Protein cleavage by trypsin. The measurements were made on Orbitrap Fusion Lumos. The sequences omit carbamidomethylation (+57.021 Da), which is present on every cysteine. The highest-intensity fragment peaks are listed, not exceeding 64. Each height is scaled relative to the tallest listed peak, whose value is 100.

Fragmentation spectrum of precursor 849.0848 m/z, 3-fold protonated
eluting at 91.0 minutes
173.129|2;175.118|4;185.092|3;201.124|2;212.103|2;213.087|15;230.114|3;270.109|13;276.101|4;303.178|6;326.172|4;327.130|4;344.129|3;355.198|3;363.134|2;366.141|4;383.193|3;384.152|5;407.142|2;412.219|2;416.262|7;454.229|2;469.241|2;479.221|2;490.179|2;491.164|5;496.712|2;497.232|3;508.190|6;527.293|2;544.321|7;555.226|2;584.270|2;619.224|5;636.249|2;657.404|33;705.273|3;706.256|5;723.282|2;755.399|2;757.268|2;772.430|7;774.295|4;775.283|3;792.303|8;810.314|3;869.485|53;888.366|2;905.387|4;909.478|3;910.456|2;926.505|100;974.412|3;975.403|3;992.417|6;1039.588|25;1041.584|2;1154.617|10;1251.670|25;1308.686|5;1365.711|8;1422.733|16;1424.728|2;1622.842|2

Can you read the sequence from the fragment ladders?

Precursor m/z 849.0848, charge 3+, neutral mass 2544.233 Da.

The y series goes from the C-terminus, and its starting value is water plus a proton (19.018):
y1 175.118: +156.100 = R
y 303.178: +128.060 = tentatively Q, or A + G, order unknown
y 416.262: +113.084 = L/I
y 544.321: +128.059 = Q
y 657.404: +113.083 = L/I
y 772.430: +115.026 = D
y 869.485: +97.055 = P
y 926.505: +57.020 = G
y 1039.588: +113.083 = L/I
y 1154.617: +115.029 = D
y 1251.670: +97.053 = P
y 1308.686: +57.016 = G
y 1365.711: +57.025 = G
y 1422.733: +57.022 = G
y 1622.842: +200.109 = tentatively L/I + S, or T + V, order unknown
Gap from the last y ion to MH+: 922.40 = a stretch that the mass alone does not identify

b-ion ladder, read starting at the N-terminus, from a single proton (1.007):
b2 230.114: +229.107 = tentatively Q + T, order unknown
b4 508.190: +278.076 = tentatively D + Y, or M + M(+15.99), order unknown
b5 636.249: +128.059 = Q
b6 723.282: +87.033 = S
b7 810.314: +87.032 = S

b 810.314 plus y 1622.842 differs from the neutral mass plus two protons by 113.09 = L/I

These singly charged ions give only part of the sequence: {229.107}{278.076}QSSL{200.109}GGGPDLGPDLQL{128.060}R. L is written for L/I.

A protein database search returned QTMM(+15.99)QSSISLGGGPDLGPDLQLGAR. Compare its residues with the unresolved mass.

- QT: calculated 229.106, observed 229.107
- MM(+15.99): calculated 278.076, observed 278.076
- SL: calculated 200.116, observed 200.109
- GA: calculated 128.059, observed 128.060
The peptide's calculated mass is 2544.231 Da.

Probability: 90%
Also possible: QTM(+15.99)MQSSISLGGGPDLGPDLQLGAR [10%]
Peak identities under the best match: 173.129 [int(SI-28)]; 175.118 [y1]; 201.124 [int(SI)]; 212.103 [b2-18]; 213.087 [b2-17]; 230.114 [b2]; 270.109 [int(GPD)]; 276.101 [int(M(+15.99)Q)]; 303.178 [y3]; 326.172 [int(PDL)]; 327.130 [int(GGPD)]; 344.129 [b3-17]; 363.134 [int(M(+15.99)QS)]; 383.193 [int(GPDL)]; 407.142 [int(MM(+15.99)Q)]; 416.262 [y4]; 454.229 [int(PDLQ)]; 490.179 [b4-18]; 491.164 [b4-17]; 508.190 [b4]; 527.293 [y5-17]; 544.321 [y5]; 619.224 [b5-17]; 636.249 [b5]; 657.404 [y6]; 705.273 [b6-18]; 706.256 [b6-17]; 723.282 [b6]; 755.399 [y7-17]; 772.430 [y7]; 792.303 [b7-18]; 810.314 [b7]; 869.485 [y8]; 905.387 [b8-18]; 909.478 [y9-17]; 926.505 [y9]; 992.417 [b9-18]; 1039.588 [y10]; 1154.617 [y11]; 1251.670 [y12]; 1308.686 [y13]; 1365.711 [y14]; 1422.733 [y15]; 1622.842 [y17]